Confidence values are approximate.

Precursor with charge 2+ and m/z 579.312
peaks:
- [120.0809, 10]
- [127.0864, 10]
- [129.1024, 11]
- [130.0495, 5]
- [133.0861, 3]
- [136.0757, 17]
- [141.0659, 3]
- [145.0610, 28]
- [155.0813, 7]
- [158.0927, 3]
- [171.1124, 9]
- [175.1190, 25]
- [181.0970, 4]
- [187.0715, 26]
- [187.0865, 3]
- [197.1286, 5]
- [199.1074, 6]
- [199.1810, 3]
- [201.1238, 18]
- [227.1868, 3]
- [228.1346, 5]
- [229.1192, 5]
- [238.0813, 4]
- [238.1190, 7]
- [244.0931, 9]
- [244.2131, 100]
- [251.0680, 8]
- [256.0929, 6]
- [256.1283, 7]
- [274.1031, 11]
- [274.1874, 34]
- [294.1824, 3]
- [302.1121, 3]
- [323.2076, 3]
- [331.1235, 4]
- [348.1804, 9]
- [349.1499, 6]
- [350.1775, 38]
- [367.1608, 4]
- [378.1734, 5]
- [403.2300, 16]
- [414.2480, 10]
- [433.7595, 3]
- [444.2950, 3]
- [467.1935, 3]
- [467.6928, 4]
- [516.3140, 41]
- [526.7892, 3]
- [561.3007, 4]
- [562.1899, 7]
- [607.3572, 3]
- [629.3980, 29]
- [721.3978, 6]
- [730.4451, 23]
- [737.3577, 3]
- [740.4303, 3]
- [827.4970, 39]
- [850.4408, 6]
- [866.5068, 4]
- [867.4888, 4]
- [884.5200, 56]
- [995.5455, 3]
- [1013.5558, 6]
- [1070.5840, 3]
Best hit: SGEGPTLLEVR [confident]
Mods: none
Chemical formula: C49H84N14O18
Theoretical neutral mass: 1156.6088 Da
Intensity explained: 60%
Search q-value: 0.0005
Source protein: Pyruvate dehydrogenase E1 component subunit alpha (pdhA, A0A918UKT0)
Residues the ladder does not order: none
Annotated peaks: y8 884.5200 | y4 516.3140 | y7 827.4970 | y2 274.1874 | y5 629.3980 | b2 145.0610 | internal-GE 187.0715 | y1 175.1190 | y6 730.4451 | internal-EV-28 201.1238 | y3 403.2300 | b3 274.1031 | internal-GP-28 127.0864 | internal-PT-28 171.1124 | internal-GEG 244.0931 | internal-GP 155.0813 | internal-GPT-18 238.1190 | internal-GPT 256.1283 | internal-PT 199.1074 | b3-18 256.0929 | y9 1013.5558 | internal-EV 229.1192 | internal-PT-18 181.0970 | b4 331.1235 | y8-17 867.4888 | y8-18 866.5068 | y1-17 158.0927 | y8-18^2 433.7595 | y10 1070.5840 | y9-18 995.5455 | y10-18^2 526.7892

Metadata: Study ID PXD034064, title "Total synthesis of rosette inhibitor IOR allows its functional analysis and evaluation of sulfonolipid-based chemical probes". Cleaved with trypsin.